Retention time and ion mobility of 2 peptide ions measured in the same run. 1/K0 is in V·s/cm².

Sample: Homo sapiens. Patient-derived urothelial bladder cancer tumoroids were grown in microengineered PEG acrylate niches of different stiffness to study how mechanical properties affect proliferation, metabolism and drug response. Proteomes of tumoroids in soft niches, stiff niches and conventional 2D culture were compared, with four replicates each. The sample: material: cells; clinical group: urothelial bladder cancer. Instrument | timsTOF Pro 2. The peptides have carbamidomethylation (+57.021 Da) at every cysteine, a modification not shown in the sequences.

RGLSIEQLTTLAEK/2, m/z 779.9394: 31.4 min, 1/K0 1.038
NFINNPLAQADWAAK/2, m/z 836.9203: 34.2 min, 1/K0 1.046